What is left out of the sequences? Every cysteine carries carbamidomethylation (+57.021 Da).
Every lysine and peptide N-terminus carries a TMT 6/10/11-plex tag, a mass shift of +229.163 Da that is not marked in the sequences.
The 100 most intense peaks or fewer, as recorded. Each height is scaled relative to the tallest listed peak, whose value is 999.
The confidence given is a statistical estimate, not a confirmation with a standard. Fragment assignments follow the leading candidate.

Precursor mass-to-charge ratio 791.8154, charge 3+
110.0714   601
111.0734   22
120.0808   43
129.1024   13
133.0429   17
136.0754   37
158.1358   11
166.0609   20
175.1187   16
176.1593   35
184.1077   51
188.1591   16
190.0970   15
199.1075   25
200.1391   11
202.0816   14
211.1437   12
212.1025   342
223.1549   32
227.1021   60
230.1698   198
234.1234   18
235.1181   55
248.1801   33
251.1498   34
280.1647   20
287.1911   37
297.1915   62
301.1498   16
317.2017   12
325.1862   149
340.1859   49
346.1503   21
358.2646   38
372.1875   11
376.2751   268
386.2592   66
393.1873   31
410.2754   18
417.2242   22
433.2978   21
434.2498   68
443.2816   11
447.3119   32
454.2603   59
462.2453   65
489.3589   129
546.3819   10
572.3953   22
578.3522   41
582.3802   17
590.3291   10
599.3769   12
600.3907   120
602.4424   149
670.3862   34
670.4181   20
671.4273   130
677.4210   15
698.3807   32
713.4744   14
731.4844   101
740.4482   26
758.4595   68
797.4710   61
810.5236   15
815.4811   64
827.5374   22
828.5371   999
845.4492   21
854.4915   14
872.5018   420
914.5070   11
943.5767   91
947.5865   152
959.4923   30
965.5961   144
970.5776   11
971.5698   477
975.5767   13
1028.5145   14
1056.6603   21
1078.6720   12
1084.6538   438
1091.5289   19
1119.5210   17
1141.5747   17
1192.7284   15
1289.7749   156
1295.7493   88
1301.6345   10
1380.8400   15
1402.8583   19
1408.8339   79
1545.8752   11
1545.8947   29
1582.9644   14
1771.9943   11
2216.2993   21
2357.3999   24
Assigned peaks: 376.28 -> y1 +K; 489.36 -> y2 +L; 602.44 -> y3 +L; 731.48 -> y4 +E; 828.54 -> y5 +P; 965.60 -> y6 +H; 1078.67 -> y7 +I; 1192.73 -> y8 +N; 1289.77 -> y9 +P; 1402.86 -> y10 +L; 287.19 -> b1 +G; 386.26 -> b2 +V; 600.39 -> b4 +TI; 671.43 -> b5 +A; 758.46 -> b6 +S; 815.48 -> b7 +G; 872.50 -> b8 +G; 971.57 -> b9 +V; 1084.65 -> b10 +L; 1295.75 -> b12 +PN; 1408.83 -> b13 +I; 1545.89 -> b14 +H; 1771.99 -> b16 +PE; 713.47 -> y4-H2O; 810.52 -> y5-H2O; 947.59 -> y6-H2O; 582.38 -> b4-H2O; 740.45 -> b6-H2O; 797.47 -> b7-H2O; 854.49 -> b8-H2O; 358.26 -> a2; 572.40 -> a4; 943.58 -> a9; 1056.66 -> a10; 1380.84 -> a13; 184.11 -> internal PN-CO; 199.11 -> internal PE-CO; 202.08 -> internal SGG; 211.14 -> internal LP; 212.10 -> internal PN; 223.15 -> internal IH-CO; 227.10 -> internal PE; 235.12 -> internal HP; 251.15 -> internal IH; 301.15 -> internal SGGV; 325.19 -> internal LPN; 340.19 -> internal PEL; 462.25 -> internal PNIH; 110.07 -> immonium H; 230.17 -> whole tag; 111.07 -> immonium H isotope
Best match: GVTIASGGVLPNIHPELLK
How sure: near certain, 99%
Modifications: only the fixed ones
Calculated monoisotopic mass: 2372.4197 Da
Precursor error: +2.0 ppm
Explained intensity: 85%
Bonds covered: 17 of 18
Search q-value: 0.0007
Neutral mass: 2372.424 Da

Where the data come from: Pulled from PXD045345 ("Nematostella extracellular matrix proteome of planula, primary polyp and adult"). Origin (species): Nematostella vectensis. The sample: material: decellularized mesoglea (extracellular matrix). Digest: trypsin. The spectra were recorded on Q Exactive.